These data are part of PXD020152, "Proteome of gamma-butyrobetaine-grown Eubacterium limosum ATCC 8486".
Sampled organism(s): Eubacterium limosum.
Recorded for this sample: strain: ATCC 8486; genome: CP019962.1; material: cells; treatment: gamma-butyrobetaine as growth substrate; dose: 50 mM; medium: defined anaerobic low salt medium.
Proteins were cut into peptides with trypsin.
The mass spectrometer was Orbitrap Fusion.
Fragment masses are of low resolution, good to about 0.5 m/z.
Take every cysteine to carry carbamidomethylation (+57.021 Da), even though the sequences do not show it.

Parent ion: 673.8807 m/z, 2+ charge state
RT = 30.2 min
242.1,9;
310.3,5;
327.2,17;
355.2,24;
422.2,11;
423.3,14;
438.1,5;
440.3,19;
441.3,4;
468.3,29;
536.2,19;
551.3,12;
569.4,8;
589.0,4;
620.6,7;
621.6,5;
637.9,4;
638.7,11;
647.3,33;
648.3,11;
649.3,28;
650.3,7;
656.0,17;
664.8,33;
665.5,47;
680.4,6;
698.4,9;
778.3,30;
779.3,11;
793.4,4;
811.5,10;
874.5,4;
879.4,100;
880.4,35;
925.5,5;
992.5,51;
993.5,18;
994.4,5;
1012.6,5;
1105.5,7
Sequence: LGALLTEINSSTK (confidence 0.99)
Mods: none
Elemental formula: C58H103N15O21
Calculated mass: 1345.7453 Da
Explained intensity: 75%
Bond coverage: 9 of 12
Observed mass: 1345.747 Da
Peak labels:
242.1,9 "b3";
310.3,5 "none";
327.2,17 "a4";
355.2,24 "b4";
422.2,11 "y4";
423.3,14 "none";
438.1,5 "none";
440.3,19 "a5 or y8(2+)";
441.3,4 "none";
468.3,29 "b5";
536.2,19 "y5";
551.3,12 "b6-18";
569.4,8 "b6";
589.0,4 "y11(2+)";
620.6,7 "none";
621.6,5 "none";
637.9,4 "none";
638.7,11 "none";
647.3,33 "none";
648.3,11 "none";
649.3,28 "y6";
650.3,7 "y6 M+1";
656.0,17 "none";
664.8,33 "prec-18(2+)";
665.5,47 "none";
680.4,6 "b7-18";
698.4,9 "b7";
778.3,30 "y7";
779.3,11 "y7 M+1";
793.4,4 "b8-18";
811.5,10 "b8";
874.5,4 "none";
879.4,100 "y8";
880.4,35 "y8 M+1";
925.5,5 "b9";
992.5,51 "y9";
993.5,18 "y9 M+1";
994.4,5 "none";
1012.6,5 "b10";
1105.5,7 "y10"